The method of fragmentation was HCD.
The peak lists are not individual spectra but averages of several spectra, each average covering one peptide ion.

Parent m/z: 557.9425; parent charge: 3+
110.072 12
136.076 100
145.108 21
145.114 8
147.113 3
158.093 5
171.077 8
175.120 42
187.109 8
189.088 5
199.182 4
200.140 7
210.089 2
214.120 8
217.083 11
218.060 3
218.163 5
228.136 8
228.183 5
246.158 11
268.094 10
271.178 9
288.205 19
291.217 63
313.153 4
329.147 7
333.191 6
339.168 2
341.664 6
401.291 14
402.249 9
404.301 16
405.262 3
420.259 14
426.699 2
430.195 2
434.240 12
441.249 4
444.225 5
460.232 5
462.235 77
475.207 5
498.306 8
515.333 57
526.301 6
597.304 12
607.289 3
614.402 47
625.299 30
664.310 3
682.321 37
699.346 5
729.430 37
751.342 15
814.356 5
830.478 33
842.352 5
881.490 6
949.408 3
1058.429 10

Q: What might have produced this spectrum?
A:
1. [+144.1021]-TSEYGC[+57.0215]TDVNILR 99%

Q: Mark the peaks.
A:
| m/z | ion |
|---|---|
| 136.076 | Y immonium |
| 462.235 | b3 |
| 515.333 | y4 |
| 614.402 | y5 |
| 175.120 | y1 |
| 729.430 | y6 |
| 682.321 | b5 |
| 830.478 | y7 |
| 625.299 | b4 |
| 145.108 | tag ion |
| 288.205 | y2 |
| 401.291 | y3 |
| 434.240 | a3 |
| 597.304 | a4 |
| 246.158 | b1 |
| 217.083 | internal SE |
| 1058.429 | b8 |
| 271.178 | y2-17 |
| 228.136 | internal NI |
| 498.306 | y4-17 |
| 214.120 | internal VN |
| 200.140 | internal NI-28 |
| 329.147 | internal DVN |
| 333.191 | b2 |
| 158.093 | y1-17 |
| 814.356 | a6 |
| 218.163 | a1 |
| 444.225 | b3-18 |
| 189.088 | internal SE-28 |
| 842.352 | b6 |
| 607.289 | b4-18 |
| 218.060 | internal GC[+57.0215] |
| 664.310 | b5-18 |
| 430.195 | internal TDVN |

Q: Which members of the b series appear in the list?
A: b1, b2, b3, b4, b5, b6 and b8.

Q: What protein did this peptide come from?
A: GMP synthase [glutamine-hydrolyzing] (GMPS, Q8IJR9), residues 108 to 120.

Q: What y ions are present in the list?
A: y1, y2, y3, y4, y5, y6 and y7.

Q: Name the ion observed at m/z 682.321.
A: Ion b5 is the peak at m/z 682.321: the first 5 residues (TSEYG), charge 1+.